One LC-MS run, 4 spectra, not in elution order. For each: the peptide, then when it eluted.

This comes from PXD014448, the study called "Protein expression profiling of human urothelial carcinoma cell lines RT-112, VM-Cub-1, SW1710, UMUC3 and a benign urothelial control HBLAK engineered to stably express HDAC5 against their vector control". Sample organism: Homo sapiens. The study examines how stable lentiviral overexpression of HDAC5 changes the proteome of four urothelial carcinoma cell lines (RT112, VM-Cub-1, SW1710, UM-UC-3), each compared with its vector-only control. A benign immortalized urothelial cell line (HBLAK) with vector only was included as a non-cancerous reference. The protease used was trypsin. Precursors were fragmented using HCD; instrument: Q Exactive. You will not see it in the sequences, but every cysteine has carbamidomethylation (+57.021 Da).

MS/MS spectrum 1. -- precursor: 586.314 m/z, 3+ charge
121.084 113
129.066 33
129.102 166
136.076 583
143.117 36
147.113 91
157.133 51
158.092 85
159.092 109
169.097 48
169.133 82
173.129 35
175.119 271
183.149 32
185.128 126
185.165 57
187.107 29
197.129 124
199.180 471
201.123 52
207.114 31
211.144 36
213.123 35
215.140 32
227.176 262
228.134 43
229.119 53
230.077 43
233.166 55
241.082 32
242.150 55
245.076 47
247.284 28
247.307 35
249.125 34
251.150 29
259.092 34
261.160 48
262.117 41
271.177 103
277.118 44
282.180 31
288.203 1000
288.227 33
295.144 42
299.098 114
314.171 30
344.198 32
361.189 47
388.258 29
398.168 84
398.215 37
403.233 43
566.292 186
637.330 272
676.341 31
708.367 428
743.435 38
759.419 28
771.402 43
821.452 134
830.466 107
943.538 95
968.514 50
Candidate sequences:
#1 LINDSVFFLAAYDLR (0.99)
Marked peaks: 288.203: y(2), 136.076: imm. Y, 199.180: a(2), 708.367: y(6), 637.330: y(5), 175.119: y(1), 227.176: b(2), 566.292: y(4), 821.452: y(7), 185.128: internal-LA, 271.177: y(2)-NH3, 158.092: y(1)-NH3, 233.166: internal-FL-CO, 229.119: internal-DL, 201.123: internal-DL-CO, 157.133: internal-LA-CO, 968.514: y(8), 261.160: internal-FL, 169.097: internal-SV-H2O, 403.233: y(3), 771.402: b(7)-H2O, 228.134: internal-IN, 230.077: internal-ND, 295.144: internal-FF, 187.107: internal-SV
RT (min): 116.5

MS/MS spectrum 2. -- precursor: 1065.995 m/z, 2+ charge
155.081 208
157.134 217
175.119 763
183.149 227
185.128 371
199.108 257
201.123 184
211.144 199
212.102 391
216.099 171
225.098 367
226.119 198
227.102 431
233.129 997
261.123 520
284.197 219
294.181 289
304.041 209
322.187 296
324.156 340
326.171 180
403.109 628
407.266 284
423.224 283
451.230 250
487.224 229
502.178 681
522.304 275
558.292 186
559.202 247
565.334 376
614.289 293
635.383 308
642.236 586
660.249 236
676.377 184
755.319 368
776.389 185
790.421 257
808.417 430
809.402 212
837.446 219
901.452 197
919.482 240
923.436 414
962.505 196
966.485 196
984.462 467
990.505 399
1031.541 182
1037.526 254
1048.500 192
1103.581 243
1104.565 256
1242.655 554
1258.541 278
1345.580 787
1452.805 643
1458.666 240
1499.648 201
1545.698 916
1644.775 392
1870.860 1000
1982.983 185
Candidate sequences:
#1 YPPEVSISGYDDNWYLGR (0.99)
Marked peaks: 1870.860: y(16), 233.129: a(2), 1545.698: y(13), 1345.580: y(11), 175.119: y(1), 261.123: b(2), 984.462: y(17)(2+), 808.417: y(6), 923.436: y(7), 1644.775: y(14), 324.156: internal-PPE, 423.224: internal-PPEV, 1258.541: y(10), 1458.666: y(12), 487.224: b(4), 326.171: internal-PEV
RT (min): 95.0

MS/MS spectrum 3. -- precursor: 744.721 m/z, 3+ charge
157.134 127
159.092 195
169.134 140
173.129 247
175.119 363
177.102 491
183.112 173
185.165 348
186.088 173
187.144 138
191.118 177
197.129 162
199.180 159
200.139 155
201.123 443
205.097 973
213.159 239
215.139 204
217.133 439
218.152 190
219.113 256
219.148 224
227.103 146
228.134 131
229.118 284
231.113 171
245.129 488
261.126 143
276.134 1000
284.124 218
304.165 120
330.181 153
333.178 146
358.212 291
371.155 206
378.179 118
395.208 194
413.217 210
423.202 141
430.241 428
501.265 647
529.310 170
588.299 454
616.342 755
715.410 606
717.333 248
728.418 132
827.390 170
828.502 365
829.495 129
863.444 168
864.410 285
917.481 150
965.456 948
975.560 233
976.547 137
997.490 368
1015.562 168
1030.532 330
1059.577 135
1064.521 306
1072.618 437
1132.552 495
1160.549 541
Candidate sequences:
#1 GLCRPENIGYPFLVSVPASR (0.90)
Marked peaks: 616.342: y(6), 715.410: y(7), 1160.549: b(10), 1132.552: a(10), 245.129: y(2)-NH3, 1072.618: y(10), 430.241: y(4), 997.490: b(9), 828.502: y(8), 175.119: y(1), 358.212: y(7)(2+), 975.560: y(9), 413.217: y(4)-NH3, 827.390: b(7), 529.310: y(5)
RT (min): 82.5

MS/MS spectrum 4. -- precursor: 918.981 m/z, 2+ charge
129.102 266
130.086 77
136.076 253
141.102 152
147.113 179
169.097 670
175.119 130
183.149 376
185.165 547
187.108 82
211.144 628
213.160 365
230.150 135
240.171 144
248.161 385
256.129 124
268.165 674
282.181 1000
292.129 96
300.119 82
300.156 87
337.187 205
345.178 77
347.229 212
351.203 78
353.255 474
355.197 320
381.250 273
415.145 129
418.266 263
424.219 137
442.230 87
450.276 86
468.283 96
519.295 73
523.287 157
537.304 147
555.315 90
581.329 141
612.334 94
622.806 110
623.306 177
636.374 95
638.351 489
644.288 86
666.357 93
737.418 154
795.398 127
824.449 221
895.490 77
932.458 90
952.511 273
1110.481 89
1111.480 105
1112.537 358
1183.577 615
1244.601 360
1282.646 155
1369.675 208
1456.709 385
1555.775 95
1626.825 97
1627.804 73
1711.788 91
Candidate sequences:
#1 LPAVSSVACGASVGYAVTK (0.99)
Marked peaks: 282.181: b(3), 268.165: internal-PAV, 169.097: internal-PA, 211.144: b(2), 1183.577: y(12), 638.351: y(6), 353.255: a(4), 248.161: y(2), 1456.709: y(15), 183.149: a(2), 1112.537: y(11), 355.197: internal-PAVS, 952.511: y(10), 381.250: b(4), 129.102: y(1)-H2O, 418.266: y(4), 136.076: imm. Y, 824.449: y(8), 347.229: y(3), 1369.675: y(14), 147.113: y(1), 1282.646: y(13), 737.418: y(7), 141.102: internal-PA-CO, 537.304: b(6)-H2O, 581.329: y(5), 230.150: y(2)-H2O, 1626.825: y(17), 292.129: internal-GYA, 468.283: b(5), 636.374: b(7)-H2O, 1555.775: y(16), 555.315: b(6), 442.230: internal-PAVSS, 450.276: b(5)-H2O, 187.108: internal-VS, 130.086: y(1)-NH3, 895.490: y(9), 345.178: internal-AVSS
RT (min): 61.4